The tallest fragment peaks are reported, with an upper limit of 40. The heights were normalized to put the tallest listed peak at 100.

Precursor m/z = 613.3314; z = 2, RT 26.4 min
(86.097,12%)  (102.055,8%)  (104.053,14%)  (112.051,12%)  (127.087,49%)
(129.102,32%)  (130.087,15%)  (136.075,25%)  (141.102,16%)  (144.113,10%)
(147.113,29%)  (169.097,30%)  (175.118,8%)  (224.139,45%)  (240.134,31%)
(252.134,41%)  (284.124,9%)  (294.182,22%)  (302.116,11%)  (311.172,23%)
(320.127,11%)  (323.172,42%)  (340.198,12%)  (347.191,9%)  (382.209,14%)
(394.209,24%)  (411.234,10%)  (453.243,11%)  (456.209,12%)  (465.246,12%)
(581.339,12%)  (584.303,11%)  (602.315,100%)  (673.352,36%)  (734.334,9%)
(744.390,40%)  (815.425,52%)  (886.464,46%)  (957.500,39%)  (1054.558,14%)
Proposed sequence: (+43.01)-KPAAAAAPGTAEK (firm, 98%)
Chemical formula: C52H88N16O18 | Theoretical neutral mass: 1224.6463 Da | Precursor mass error: +1.6 ppm | Share of listed intensity explained: 75% | Cleavages seen: 9 of 12 | Protein's organism: Homo sapiens | Residues the ladder does not order: P8-T10, A11-E12
Peak identities: 602.32 = y6, 815.43 = y9, 886.46 = y10, 323.17 = b3-NH3, 252.13 = b2-NH3, 744.39 = y8, 957.50 = y11, 673.35 = y7, 129.10 = y1-H2O, 240.13 = int(PAA), 169.10 = int(PA), 147.11 = y1, 394.21 = b4-NH3, 311.17 = int(PAAA), 141.10 = int(PA-CO), 130.09 = y1-NH3, 1054.56 = y12, 382.21 = int(PAAAA), 340.20 = b3, 456.21 = int(PGTAE), 465.25 = b5-NH3, 453.24 = int(PAAAAA), 584.30 = y6-H2O, 144.11 = a1, 411.23 = b4, 347.19 = y3, 102.06 = imm. E

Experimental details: Sample organism: Homo sapiens. Recorded for this sample: material: cell line; strain: COV318. The digestion used trypsin. Fragmentation: HCD.